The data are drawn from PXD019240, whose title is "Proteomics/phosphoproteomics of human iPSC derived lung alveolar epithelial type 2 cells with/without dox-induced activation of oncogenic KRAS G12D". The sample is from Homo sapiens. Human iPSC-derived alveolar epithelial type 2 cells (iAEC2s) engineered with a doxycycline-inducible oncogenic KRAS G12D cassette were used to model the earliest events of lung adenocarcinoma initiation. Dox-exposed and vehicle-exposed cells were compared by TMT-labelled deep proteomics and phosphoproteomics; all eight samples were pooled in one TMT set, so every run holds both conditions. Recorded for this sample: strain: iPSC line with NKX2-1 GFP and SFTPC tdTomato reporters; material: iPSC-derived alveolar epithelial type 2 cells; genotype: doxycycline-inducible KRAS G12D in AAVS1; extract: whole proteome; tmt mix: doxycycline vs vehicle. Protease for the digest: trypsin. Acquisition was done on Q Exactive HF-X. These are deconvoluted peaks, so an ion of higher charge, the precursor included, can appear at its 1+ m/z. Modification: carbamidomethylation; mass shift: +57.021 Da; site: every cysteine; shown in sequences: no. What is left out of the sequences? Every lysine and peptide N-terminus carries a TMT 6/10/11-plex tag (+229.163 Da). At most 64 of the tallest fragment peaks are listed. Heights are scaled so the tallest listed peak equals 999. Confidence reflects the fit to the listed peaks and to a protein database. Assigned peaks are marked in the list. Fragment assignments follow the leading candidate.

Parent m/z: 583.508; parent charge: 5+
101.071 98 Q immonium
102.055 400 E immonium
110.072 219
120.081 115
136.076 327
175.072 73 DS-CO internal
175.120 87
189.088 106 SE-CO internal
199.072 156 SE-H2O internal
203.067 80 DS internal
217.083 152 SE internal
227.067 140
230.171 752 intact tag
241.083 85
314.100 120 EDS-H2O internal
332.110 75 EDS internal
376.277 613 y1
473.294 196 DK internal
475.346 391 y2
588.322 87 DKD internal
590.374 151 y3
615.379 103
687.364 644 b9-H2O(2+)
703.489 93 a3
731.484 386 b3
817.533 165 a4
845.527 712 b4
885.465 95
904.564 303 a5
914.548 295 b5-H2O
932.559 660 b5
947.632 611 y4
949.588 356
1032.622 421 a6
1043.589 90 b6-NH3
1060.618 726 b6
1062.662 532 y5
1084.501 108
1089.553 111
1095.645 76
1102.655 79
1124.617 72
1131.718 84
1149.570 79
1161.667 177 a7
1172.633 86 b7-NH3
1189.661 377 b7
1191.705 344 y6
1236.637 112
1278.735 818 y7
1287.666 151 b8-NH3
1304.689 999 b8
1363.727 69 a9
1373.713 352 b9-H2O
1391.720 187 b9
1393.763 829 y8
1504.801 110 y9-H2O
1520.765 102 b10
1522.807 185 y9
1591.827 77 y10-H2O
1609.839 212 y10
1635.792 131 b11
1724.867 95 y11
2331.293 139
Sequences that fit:
1. SGKNSQEDSEDSEDKDVK (0.99)
Mods: only the fixed ones
Elemental formula: C109[13C]16H205N27[15N]4O47
Share of listed intensity explained: 86%
From protein: Nuclear ubiquitous casein and cyclin-dependent kinase substrate 1 (NUCKS1, Q9H1E3)
Protein positions: 50-67
Neutral mass: 2912.504 Da